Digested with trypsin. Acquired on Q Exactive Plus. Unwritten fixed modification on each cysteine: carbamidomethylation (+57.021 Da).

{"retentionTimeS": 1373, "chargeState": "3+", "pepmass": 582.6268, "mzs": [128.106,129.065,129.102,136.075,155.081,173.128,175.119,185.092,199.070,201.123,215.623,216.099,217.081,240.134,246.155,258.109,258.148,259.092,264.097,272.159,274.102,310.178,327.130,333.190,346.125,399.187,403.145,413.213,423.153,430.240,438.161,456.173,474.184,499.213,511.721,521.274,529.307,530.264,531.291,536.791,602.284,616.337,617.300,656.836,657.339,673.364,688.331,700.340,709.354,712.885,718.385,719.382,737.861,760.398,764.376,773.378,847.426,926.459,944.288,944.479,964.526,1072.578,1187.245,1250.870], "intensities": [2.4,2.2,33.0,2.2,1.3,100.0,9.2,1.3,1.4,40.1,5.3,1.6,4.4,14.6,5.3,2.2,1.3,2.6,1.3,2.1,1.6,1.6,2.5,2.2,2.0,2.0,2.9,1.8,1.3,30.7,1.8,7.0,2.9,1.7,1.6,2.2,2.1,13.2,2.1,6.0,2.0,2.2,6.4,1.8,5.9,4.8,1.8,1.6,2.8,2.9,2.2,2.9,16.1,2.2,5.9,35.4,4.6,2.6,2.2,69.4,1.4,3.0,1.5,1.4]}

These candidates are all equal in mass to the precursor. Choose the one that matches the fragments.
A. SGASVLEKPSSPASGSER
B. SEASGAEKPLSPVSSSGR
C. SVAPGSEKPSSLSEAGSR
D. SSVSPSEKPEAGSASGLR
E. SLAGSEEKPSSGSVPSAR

It's E: SLAGSEEKPSSGSVPSAR. Count of matched b and y ions: 2 for A, 2 for B, 3 for C, 6 for D and 18 for E.

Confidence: 99%
Annotated peaks:
175.119  y1
246.155  y2
333.190  y3
430.240  y4
215.623  y4++
529.307  y5
616.337  y6
673.364  y7
760.398  y8
847.426  y9
944.479  y10
1072.578  y11
536.791  y11++
709.354  y14++
737.861  y15++
773.378  y16++
201.123  b2
272.159  b3
413.213  y4-NH3
926.459  y10-H2O
656.836  y13-H2O++
700.340  y14-H2O++
764.376  y16-H2O++
173.128  a2
129.065  AG internal
185.092  PS internal
199.070  SE-H2O internal
216.099  AGS internal
217.081  SE internal
259.092  EE internal
274.102  GSE internal
346.125  SEE internal
403.145  GSEE internal